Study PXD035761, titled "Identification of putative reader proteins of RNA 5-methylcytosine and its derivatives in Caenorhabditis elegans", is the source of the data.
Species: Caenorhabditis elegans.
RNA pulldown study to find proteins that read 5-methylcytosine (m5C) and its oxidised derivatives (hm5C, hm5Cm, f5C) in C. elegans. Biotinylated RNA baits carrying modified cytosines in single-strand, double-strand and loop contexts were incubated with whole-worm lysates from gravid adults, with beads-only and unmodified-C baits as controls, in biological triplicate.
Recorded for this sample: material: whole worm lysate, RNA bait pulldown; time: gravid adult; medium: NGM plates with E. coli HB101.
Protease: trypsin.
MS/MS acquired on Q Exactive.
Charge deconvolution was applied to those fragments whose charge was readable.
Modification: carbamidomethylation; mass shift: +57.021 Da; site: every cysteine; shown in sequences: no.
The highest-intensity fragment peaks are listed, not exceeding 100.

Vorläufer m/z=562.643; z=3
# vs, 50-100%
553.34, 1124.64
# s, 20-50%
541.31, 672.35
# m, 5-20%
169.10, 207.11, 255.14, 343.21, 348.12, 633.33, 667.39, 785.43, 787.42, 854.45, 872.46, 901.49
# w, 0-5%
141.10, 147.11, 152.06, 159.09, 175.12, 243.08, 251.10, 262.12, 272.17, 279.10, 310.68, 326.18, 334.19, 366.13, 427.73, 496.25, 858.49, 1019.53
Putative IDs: {"RAVVN[Deamidated]MISFNPIAPR": 0.95}
Modifications: deamidation on N5
Chemical formula: C75H124N22O20S
Calculated mass: 1684.9083 Da
Backbone bonds with an ion: 9 of 14
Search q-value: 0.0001
Observed mass: 1684.907 Da
Order not fixed by the main ion series: R1-N5, P11-I12
Peak annotations: 175.12 y1; 272.17 y2; 343.21 y3; 553.34 y5; 667.39 y6; 901.49 y8; 541.31 b5; 672.35 b6; 785.43 b7; 872.46 b8; 1019.53 b9; 255.14 y2-NH3; 326.18 y3-NH3; 854.45 b8-H2O; 427.73 b8-H2O^2; 141.10 internal AP-CO; 169.10 internal AP; 262.12 internal FN